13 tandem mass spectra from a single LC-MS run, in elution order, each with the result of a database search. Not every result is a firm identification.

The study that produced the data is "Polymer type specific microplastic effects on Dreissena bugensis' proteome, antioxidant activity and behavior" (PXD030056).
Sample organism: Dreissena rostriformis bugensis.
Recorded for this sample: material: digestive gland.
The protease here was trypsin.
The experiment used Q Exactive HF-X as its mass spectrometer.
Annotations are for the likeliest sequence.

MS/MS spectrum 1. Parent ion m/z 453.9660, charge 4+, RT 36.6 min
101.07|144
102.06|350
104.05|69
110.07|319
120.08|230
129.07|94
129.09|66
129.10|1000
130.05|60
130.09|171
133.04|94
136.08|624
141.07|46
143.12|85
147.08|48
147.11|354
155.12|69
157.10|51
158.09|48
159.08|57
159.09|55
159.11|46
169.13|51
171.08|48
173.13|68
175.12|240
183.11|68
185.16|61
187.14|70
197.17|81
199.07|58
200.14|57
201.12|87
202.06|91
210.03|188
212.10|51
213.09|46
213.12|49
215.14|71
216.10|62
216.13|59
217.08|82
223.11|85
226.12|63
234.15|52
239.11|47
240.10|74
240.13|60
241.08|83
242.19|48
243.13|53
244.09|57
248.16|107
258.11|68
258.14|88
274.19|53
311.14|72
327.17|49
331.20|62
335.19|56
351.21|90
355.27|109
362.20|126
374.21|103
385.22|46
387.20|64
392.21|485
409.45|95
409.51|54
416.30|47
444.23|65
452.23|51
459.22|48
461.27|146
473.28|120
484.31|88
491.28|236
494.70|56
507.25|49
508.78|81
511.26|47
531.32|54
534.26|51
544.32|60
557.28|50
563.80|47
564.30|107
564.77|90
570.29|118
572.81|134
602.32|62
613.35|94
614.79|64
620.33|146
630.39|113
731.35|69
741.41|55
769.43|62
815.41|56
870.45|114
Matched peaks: y1 +K at 147.11 | y3 +SQ at 362.20 | y4 +V at 461.27 | y6²⁺ +SI at 331.20 | b7³⁺ at 258.11 | b9²⁺ +SE at 494.70 | y1-H2O at 129.10 | y1-NH3 at 130.09 | y2-NH3 at 258.14 | b2-NH3 at 213.12 | Imm-Q at 101.07 | Imm-E at 102.06 | Imm-M at 104.05 | Imm-H at 110.07 | Imm-C(cam) at 133.04 | Imm-Y at 136.08
Possible peptides:
* KTMHGGC[+57.0215]SEYSIVSQK isolated at M+1, highly likely
Formula: C75H122N22O26S2

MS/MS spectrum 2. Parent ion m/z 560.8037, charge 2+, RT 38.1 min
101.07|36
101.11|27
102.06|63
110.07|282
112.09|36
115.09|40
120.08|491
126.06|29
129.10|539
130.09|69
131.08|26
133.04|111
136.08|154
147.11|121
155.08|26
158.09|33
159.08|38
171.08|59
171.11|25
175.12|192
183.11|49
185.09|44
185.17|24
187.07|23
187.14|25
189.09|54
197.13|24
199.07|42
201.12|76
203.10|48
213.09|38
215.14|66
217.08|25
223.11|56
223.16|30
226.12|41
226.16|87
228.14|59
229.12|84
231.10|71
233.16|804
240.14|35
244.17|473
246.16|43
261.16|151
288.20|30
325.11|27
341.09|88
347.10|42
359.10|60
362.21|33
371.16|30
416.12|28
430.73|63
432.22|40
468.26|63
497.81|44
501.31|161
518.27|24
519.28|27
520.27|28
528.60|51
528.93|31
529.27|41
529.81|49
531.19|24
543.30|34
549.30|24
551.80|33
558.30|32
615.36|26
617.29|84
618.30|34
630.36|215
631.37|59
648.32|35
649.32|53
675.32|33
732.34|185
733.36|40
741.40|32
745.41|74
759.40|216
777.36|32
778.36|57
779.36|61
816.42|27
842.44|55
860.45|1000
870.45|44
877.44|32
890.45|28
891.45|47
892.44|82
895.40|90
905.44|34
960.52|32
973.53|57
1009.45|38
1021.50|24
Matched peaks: none
Possible peptides: no reliable match

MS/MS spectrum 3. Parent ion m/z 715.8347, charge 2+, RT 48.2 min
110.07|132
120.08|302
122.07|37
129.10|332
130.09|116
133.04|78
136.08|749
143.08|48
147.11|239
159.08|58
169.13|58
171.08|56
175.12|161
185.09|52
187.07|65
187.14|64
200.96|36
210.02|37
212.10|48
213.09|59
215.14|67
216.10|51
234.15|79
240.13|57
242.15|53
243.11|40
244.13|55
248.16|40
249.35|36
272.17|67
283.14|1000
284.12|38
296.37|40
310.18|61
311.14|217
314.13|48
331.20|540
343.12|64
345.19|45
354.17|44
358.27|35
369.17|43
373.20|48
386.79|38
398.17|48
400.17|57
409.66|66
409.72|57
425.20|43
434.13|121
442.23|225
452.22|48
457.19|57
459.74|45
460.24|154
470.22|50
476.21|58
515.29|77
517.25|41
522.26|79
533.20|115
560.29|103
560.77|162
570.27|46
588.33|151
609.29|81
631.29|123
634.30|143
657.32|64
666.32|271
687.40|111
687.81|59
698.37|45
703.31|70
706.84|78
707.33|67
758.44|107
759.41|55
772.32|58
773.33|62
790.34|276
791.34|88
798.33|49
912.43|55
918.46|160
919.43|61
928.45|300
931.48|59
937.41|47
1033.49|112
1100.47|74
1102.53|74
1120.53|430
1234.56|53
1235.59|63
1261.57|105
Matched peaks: none
Possible peptides: unknown

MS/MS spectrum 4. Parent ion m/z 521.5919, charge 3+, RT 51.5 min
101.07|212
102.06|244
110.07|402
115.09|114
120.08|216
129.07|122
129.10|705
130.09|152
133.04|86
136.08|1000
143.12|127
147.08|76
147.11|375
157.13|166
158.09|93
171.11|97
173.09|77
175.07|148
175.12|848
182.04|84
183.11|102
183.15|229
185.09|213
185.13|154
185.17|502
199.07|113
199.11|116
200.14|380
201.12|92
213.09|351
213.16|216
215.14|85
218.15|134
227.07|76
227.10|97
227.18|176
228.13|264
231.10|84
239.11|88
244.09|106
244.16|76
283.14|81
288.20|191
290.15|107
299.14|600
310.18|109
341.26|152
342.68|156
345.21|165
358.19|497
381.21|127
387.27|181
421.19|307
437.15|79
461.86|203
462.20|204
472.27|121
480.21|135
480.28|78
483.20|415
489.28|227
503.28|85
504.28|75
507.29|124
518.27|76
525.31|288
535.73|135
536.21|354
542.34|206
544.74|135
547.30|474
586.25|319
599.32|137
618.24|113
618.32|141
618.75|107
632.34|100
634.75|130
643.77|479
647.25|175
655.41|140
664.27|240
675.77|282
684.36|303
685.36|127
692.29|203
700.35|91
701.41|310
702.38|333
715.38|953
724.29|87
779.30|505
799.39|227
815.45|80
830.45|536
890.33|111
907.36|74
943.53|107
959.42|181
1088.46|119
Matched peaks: y1 +R at 175.12 | y2 +D at 290.15 | y3 +M at 421.19 | y4 +D at 536.21 | y5 +Q at 664.27 | y6 +D at 779.30 | y7 +Q at 907.36 | b3 +KLV at 341.26 | b5 +SN at 542.34 | b6 +L at 655.41 | y1-NH3 at 158.09 | y5-NH3 at 647.25 | y7-NH3 at 890.33 | b5-NH3 at 525.31 | Imm-Q at 101.07
Possible peptides:
* KLVSNLQDQDMDR isolated at M+1, almost certain
Formula: C63H108N20O24S

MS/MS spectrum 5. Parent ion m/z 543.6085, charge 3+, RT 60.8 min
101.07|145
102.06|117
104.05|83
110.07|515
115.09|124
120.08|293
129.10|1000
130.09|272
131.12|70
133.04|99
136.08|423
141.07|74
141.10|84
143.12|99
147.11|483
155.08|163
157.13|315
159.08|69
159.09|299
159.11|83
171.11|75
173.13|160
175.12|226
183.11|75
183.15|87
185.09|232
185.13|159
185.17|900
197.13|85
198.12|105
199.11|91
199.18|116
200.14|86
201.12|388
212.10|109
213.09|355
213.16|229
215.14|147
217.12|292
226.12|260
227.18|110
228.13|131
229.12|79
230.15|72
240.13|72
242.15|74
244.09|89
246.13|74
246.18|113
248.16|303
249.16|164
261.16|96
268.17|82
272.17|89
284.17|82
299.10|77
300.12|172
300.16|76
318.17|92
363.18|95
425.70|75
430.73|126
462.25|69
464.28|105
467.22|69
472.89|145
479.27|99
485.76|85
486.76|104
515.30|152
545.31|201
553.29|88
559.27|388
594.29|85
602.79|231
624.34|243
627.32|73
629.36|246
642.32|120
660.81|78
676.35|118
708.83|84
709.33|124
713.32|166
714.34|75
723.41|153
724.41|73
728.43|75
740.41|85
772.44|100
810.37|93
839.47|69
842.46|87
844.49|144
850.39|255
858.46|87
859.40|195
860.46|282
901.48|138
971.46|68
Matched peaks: y1 +K at 147.11 | y2 +T at 248.16 | y5 +YAA at 553.29 | y6 +C[+57.0215] at 713.32 | y7 +H at 850.39 | y7²⁺ at 425.70 | y10²⁺ +PGI at 559.27 | y11²⁺ +S at 602.79 | y13²⁺ +PN[+0.9840] at 708.83 | y13³⁺ at 472.89 | b2 +LV at 213.16 | y1-H2O at 129.10 | y1-NH3 at 130.09 | y2-H2O at 230.15 | y11-NH3²⁺ at 594.29 | a2 at 185.17 | PGI internal at 268.17 | PN[+0.9840]S internal at 300.12 | Imm-H at 110.07 | Imm-C(cam) at 133.04 | Imm-Y at 136.08 | y13²⁺ isotope at 709.33
Possible peptides:
* LVPN[+0.9840]SPGIHC[+57.0215]YAATK, highly likely
Formula: C72H113N19O22S

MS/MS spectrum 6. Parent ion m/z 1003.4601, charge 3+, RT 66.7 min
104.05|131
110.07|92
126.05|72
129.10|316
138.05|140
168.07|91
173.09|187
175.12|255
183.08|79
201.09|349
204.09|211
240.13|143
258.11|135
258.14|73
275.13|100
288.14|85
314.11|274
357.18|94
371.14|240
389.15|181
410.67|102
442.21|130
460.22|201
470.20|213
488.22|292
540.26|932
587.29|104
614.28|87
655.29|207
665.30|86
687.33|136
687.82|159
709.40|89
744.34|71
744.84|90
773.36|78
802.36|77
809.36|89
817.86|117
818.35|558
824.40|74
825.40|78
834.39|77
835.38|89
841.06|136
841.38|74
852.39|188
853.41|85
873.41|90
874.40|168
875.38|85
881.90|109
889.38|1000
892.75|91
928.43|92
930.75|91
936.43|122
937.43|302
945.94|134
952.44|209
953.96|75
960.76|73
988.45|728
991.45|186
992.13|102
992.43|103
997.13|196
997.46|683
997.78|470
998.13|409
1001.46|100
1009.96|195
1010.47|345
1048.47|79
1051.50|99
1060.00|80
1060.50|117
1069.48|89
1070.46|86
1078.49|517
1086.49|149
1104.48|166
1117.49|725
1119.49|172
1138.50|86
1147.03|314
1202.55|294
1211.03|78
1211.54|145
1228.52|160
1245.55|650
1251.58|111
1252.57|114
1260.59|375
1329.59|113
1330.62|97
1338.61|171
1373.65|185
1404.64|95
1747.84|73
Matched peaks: y1 +R at 175.12 | y4 +YAM at 540.26 | y5 +D at 655.29 | y6 +Y at 818.35 | y7 +A at 889.38 | y8 +V at 988.45 | y9 +E at 1117.49 | y10 +Q at 1245.55 | y11 +K at 1373.65 | y11²⁺ at 687.33 | y13²⁺ +TE at 802.36 | y15²⁺ +SG at 874.40 | y17²⁺ +GV at 952.44 | y18²⁺ +D at 1009.96 | y19²⁺ +H at 1078.49 | y20²⁺ +H at 1147.03 | y21²⁺ +Q at 1211.03 | y24²⁺ +GVV at 1338.61 | y24³⁺ at 892.75 | y25³⁺ +M at 936.43 | b2 +EA at 201.09 | b4 +MG at 389.15 | b5 +V at 488.22 | b6 +V at 587.29 | b8 +QH at 852.39 | b10 +HD at 1104.48 | b12 +GV at 1260.59 | b14 +SG at 1404.64 | b16²⁺ +TE at 817.86 | b17²⁺ +K at 881.90 | b18²⁺ +Q at 945.94 | b19²⁺ +E at 1010.47 | b20²⁺ +V at 1060.00 | y10-NH3 at 1228.52 | y10-H2O²⁺ at 614.28 | y19-H2O²⁺ at 1069.48 | y20-NH3²⁺ at 1138.50 | y21-NH3²⁺ at 1202.55 | y22-H2O²⁺ at 1251.58 | b2-H2O at 183.08 | b3-H2O at 314.11 | b4-H2O at 371.14 | b5-H2O at 470.20 | b8-H2O at 834.39 | b8-NH3 at 835.38 | b10-H2O at 1086.49 | b13-H2O at 1329.59 | b13-H2O²⁺ at 665.30 | b15-H2O²⁺ at 744.34 | b15-NH3²⁺ at 744.84 | b16-NH3²⁺ at 809.36 | b17-NH3²⁺ at 873.41 | b18-NH3²⁺ at 937.43 | b19-H2O²⁺ at 1001.46 | b20-NH3²⁺ at 1051.50 | a2 at 173.09 | a5 at 460.22 | prec-H2O³⁺ at 997.13 | prec-NH3³⁺ at 997.46 | EK-H2O internal at 240.13 | QE internal at 258.11 | EK internal at 258.14 | HH internal at 275.13 | MGV internal at 288.14 | QEV internal at 357.18 | Imm-M at 104.05 | Imm-H at 110.07 | b20²⁺ isotope at 1060.50 | y21²⁺ isotope at 1211.54
Possible peptides:
* EAMGVVQHHDGVSGTEKQEVAYDYAMR isolated at M+1, almost certain
Formula: C127H195N37O44S2

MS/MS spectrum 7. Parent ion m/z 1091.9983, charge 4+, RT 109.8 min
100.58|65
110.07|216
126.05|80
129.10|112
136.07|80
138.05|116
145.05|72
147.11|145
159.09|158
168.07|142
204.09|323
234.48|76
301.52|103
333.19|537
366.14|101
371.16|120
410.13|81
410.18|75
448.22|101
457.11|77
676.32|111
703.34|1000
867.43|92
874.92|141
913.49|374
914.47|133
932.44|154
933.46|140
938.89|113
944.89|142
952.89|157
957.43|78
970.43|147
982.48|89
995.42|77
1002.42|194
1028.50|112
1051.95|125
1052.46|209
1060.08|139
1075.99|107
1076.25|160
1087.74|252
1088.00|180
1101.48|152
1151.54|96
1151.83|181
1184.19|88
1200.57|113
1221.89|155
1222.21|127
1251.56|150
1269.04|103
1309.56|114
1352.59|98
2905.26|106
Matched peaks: y1 +K at 147.11 | y2 +W at 333.19 | y3 +D at 448.22 | y6 +PGT at 703.34 | y8 +PI at 913.49 | y9 +D at 1028.50 | y12²⁺ +GEH at 676.32 | y16²⁺ at 874.92 | y17²⁺ +N[+0.9840] at 932.44 | b16²⁺ at 952.89 | b17²⁺ +V at 1002.42 | b18²⁺ +V at 1051.95 | b21²⁺ +NWV at 1251.56 | y1-H2O at 129.10 | prec-NH3⁴⁺ at 1087.74 | PGTD internal at 371.16 | Imm-H at 110.07 | Imm-Y at 136.07 | Imm-W at 159.09 | b18²⁺ isotope at 1052.46 | prec-NH3⁴⁺ isotope at 1088.00
Possible peptides:
* M[+15.9949]EQNYDREEEAGTPTHVVNWVN[+0.9840]GVLQGEHDPIPGTDWK, highly likely
Formula: C189H278N52O66S

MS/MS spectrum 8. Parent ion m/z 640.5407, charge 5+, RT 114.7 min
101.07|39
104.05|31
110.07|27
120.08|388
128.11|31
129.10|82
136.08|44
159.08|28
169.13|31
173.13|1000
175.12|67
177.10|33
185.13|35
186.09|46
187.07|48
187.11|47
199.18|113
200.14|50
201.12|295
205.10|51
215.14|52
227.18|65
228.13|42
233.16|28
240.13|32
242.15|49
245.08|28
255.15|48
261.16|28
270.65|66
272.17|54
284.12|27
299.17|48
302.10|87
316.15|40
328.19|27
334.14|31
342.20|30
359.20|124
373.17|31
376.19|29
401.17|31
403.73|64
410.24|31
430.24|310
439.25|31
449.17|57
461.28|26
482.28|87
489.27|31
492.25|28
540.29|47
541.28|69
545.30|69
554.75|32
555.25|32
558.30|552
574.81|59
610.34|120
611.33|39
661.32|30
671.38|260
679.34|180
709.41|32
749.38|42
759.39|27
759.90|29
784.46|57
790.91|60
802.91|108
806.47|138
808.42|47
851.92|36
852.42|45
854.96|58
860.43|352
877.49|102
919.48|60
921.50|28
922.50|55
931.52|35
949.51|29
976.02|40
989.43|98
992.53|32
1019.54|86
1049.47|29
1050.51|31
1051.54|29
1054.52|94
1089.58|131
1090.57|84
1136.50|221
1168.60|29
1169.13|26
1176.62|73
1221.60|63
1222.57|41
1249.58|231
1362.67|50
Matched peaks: y1 +R at 175.12 | y4 +GHI at 482.28 | y5 +Q at 610.34 | y6 +V at 709.41 | y7 +P at 806.47 | y7²⁺ at 403.73 | y8 +A at 877.49 | y8²⁺ at 439.25 | y9 +D at 992.53 | y10 +P at 1089.58 | y10²⁺ at 545.30 | y11 +S at 1176.62 | y15²⁺ at 790.91 | y16²⁺ +K at 854.96 | y17²⁺ +E at 919.48 | y18²⁺ +I at 976.02 | y19²⁺ +S at 1019.54 | b2 +SI at 201.12 | a2 at 173.13 | PDA internal at 284.12 | LAN internal at 299.17 | GED internal at 302.10 | FGE internal at 334.14 | GEDV internal at 401.17 | FGED internal at 449.17 | PGHLS internal at 492.25 | Imm-Q at 101.07 | Imm-H at 110.07 | Imm-F at 120.08
Possible peptides:
* SIFGEDVLANLSIEKPGHLSPDAPVQGHIR isolated at M+2, more likely than not
* SIFGEDVLAN[+0.9840]LSIEKPGHLSPDAPVQGHIR isolated at M+1, less likely
Deamidation and a 13C precursor both add about 1 Da.

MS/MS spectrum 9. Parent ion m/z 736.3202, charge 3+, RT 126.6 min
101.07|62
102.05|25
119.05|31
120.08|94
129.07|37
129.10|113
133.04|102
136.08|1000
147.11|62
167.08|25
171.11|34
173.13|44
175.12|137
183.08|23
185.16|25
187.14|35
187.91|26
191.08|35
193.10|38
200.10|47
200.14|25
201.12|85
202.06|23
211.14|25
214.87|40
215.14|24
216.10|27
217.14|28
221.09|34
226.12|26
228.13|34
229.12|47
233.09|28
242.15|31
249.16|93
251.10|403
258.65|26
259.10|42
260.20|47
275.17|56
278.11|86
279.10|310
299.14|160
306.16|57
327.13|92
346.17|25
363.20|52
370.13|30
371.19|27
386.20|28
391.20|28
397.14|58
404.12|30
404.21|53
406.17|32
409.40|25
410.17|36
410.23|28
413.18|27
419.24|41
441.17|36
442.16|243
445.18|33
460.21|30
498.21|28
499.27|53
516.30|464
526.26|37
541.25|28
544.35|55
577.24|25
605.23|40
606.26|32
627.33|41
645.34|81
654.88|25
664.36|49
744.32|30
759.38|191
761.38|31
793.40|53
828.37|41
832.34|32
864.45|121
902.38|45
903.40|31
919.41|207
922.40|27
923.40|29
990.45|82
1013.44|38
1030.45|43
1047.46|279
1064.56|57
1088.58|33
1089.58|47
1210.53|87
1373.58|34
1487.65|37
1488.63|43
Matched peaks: y1 +R at 175.12 | y2 +M at 306.16 | y3 +L at 419.24 | y4 +P at 516.30 | y4²⁺ at 258.65 | y5 +E at 645.34 | y6 +N at 759.38 | y7 +C[+57.0215] at 919.41 | y7²⁺ at 460.21 | y8 +A at 990.45 | y9 +G at 1047.46 | y10 +Y at 1210.53 | y11 +Y at 1373.58 | y13 +GG at 1487.65 | y13²⁺ at 744.32 | b2 +DY at 279.10 | b3 +Y at 442.16 | b4 +Y at 605.23 | b7 +IGG at 832.34 | y4-NH3 at 499.27 | y5-H2O at 627.33 | y6-H2O²⁺ at 371.19 | y7-NH3 at 902.38 | y9-NH3 at 1030.45 | a2 at 251.10 | GA-CO internal at 101.07 | GA internal at 129.07 | IG internal at 171.11 | GY-CO internal at 193.10 | PL internal at 211.14 | GY internal at 221.09 | IGG internal at 228.13 | GGY internal at 278.11 | YY-CO internal at 299.14 | YY internal at 327.13 | YIGG internal at 391.20 | C[+57.0215]NE internal at 404.12 | GGYY internal at 441.17 | Imm-E at 102.05 | Imm-C(cam) at 133.04 | Imm-Y at 136.08
Possible peptides:
* DYYYIGGYYGAC[+57.0215]NEPLMR isolated at M+2, almost certain
Formula: C100H137N23O30S2

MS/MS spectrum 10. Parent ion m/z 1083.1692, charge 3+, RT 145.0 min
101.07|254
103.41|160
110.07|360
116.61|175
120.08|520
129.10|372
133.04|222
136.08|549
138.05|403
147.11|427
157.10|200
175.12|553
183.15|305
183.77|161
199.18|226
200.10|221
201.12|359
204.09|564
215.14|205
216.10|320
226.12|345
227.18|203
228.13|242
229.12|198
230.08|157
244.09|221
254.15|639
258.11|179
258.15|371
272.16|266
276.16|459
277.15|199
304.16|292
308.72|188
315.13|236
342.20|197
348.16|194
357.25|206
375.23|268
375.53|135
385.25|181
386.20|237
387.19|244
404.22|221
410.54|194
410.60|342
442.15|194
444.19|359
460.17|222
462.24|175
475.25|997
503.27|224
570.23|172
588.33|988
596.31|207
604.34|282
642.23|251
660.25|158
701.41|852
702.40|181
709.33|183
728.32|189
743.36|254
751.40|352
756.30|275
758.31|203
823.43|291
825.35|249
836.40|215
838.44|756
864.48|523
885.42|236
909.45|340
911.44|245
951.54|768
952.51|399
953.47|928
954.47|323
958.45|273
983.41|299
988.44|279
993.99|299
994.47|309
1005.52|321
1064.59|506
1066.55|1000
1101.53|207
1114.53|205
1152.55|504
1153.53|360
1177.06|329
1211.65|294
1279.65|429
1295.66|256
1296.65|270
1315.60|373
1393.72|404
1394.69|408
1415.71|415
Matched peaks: y1 +K at 147.11 | y2 +E at 276.16 | y3 +Q at 404.22 | y4 +A at 475.25 | y5 +L at 588.33 | y6 +I at 701.41 | y7 +Y at 864.48 | y9 +LS at 1064.59 | y10 +M[+15.9949] at 1211.65 | y12 +GF at 1415.71 | y17²⁺ at 993.99 | b3 +ASL at 272.16 | b4 +I at 385.25 | b7 +DNE at 743.36 | y1-H2O at 129.10 | y2-H2O at 258.15 | y3-H2O at 386.20 | y3-NH3 at 387.19 | y4-H2O²⁺ at 229.12 | y6-H2O²⁺ at 342.20 | b3-H2O at 254.15 | b6-H2O at 596.31 | b9-H2O at 954.47 | a4 at 357.25 | M[+15.9949]LS internal at 348.16 | PMSQ internal at 444.19 | DNET internal at 460.17 | Imm-Q at 101.07 | Imm-F at 120.08 | Imm-C(cam) at 133.04 | Imm-Y at 136.08
Possible peptides:
* ASLIDNETQGAC[+57.0215]PMSQQGFM[+15.9949]LSYILAQEK isolated at M+1, less likely
* ASLIDNETQ[+0.9840]GAC[+57.0215]PMSQQGFM[+15.9949]LSYILAQEK, less likely
* ASLIDNETQGAC[+57.0215]PMSQ[+0.9840]QGFM[+15.9949]LSYILAQEK, less likely
* ASLIDNETQGAC[+57.0215]PMSQQ[+0.9840]GFM[+15.9949]LSYILAQEK, less likely
Deamidation and a 13C precursor both add about 1 Da.

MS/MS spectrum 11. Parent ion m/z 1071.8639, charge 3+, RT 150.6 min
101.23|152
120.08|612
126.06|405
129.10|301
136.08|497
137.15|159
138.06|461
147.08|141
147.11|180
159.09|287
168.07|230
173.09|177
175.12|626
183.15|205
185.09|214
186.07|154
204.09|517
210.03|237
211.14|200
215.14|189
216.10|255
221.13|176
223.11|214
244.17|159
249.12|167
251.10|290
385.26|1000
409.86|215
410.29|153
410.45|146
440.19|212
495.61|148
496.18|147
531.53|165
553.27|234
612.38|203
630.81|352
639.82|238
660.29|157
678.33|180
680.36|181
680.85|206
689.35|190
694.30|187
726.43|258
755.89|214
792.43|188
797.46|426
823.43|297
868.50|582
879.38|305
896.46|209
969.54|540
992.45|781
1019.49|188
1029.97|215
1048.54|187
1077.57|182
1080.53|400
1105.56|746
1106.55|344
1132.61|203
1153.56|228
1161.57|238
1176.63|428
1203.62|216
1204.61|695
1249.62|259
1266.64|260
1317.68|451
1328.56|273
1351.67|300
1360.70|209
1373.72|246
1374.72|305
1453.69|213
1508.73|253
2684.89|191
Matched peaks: y1 +R at 175.12 | y3 +PL at 385.26 | y5 +NL at 612.38 | y6 +N at 726.43 | y7 +A at 797.46 | y8 +A at 868.50 | y9 +T at 969.54 | y10 +Y at 1132.61 | y13 +GPS at 1373.72 | y25²⁺ at 1317.68 | b6 at 694.30 | b8 +NA at 879.38 | b8²⁺ at 440.19 | b9 +L at 992.45 | b10 +L at 1105.56 | b10²⁺ at 553.27 | b11 +V at 1204.61 | b12 +F at 1351.67 | TA internal at 173.09 | LP-CO internal at 183.15 | PS internal at 185.09 | LP internal at 211.14 | FT-CO internal at 221.13 | SY-CO internal at 223.11 | FT internal at 249.12 | SY internal at 251.10 | Imm-F at 120.08 | Imm-Y at 136.08 | y13 isotope at 1374.72
Possible peptides:
* SRGFMDNALLVFTTDNGGPSYTAANNLPLR isolated at M+1, more likely than not
* SRGFMDNALLVFTTDN[+0.9840]GGPSYTAANNLPLR, less likely
Deamidation and a 13C precursor both add about 1 Da.

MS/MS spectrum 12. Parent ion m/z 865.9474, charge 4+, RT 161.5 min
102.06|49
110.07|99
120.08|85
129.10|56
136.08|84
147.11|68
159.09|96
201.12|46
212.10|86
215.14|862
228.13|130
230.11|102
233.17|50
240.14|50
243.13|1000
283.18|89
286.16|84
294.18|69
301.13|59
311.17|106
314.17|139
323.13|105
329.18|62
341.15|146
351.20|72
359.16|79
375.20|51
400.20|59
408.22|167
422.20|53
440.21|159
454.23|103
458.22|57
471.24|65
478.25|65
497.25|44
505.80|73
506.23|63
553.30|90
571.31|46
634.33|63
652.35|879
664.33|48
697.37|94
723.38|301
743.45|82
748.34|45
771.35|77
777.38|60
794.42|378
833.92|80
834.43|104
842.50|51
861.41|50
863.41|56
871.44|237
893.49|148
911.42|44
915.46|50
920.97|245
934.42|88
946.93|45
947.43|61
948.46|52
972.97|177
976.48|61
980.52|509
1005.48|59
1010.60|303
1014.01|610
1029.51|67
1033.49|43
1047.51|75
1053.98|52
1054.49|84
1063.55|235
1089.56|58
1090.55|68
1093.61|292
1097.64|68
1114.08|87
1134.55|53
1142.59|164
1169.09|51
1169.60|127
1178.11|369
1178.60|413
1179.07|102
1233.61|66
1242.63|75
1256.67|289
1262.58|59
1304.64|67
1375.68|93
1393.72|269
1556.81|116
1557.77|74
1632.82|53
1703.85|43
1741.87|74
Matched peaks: y6 at 743.45 | y7 +V at 842.50 | y9 +PA at 1010.60 | y9²⁺ at 505.80 | y10 +S at 1097.64 | y22²⁺ at 1242.63 | y28³⁺ at 1063.55 | b8 at 976.48 | b9 +I at 1089.56 | b11²⁺ +HT at 664.33 | b13²⁺ +PE at 777.38 | b14²⁺ +L at 833.92 | b15²⁺ +Y at 915.46 | b16²⁺ +D at 972.97 | b17²⁺ +L at 1029.51 | y5-NH3²⁺ at 314.17 | a3 at 359.16 | Imm-E at 102.06 | Imm-H at 110.07 | Imm-Y at 136.08 | b14²⁺ isotope at 834.43
Possible peptides:
* RDDDYVVLIHTPELYDLSM[+15.9949]ASPAVVDQLLR isolated at M+1, more likely than not

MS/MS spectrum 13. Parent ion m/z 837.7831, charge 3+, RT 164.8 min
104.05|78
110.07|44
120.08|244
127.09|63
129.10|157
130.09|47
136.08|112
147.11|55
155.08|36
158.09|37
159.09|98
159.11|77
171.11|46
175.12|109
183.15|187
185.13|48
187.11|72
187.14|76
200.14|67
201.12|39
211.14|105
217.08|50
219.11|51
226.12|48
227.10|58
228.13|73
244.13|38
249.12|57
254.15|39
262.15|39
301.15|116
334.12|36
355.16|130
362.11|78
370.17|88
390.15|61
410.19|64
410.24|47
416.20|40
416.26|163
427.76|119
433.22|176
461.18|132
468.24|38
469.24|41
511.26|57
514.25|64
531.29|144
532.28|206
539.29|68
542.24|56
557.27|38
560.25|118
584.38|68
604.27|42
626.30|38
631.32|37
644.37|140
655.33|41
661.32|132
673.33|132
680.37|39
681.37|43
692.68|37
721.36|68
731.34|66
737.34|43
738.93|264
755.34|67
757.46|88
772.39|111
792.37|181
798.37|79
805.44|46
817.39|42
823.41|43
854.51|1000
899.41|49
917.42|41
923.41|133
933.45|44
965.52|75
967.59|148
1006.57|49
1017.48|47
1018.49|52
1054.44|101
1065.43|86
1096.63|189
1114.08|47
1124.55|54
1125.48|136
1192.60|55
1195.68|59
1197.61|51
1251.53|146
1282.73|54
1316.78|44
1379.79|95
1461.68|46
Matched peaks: y1 +R at 175.12 | y4 +AAV at 416.26 | y5 +D at 531.29 | y6 +I at 644.37 | y7 +I at 757.46 | y8 +P at 854.51 | y8²⁺ at 427.76 | y9 +L at 967.59 | y10 +E at 1096.63 | y12 +SV at 1282.73 | y13 +P at 1379.79 | y14²⁺ +P at 738.93 | b4 at 362.11 | b5 +V at 461.18 | b6 +V at 560.25 | b7 +L at 673.33 | b8 +V at 772.39 | y1-NH3 at 158.09 | b6-H2O at 542.24 | b7-H2O at 655.33 | Imm-M at 104.05
Possible peptides:
* SGGC[+57.0215]VVLVGM[+15.9949]GPPSVELPIIDAAVR isolated at M+2, highly likely
* SGGC[+57.0215]VVLVGMGP[+15.9949]PSVELPIIDAAVR isolated at M+2, less likely
Same sequence; the site is what is uncertain.
Formula: C109H185N29O34S2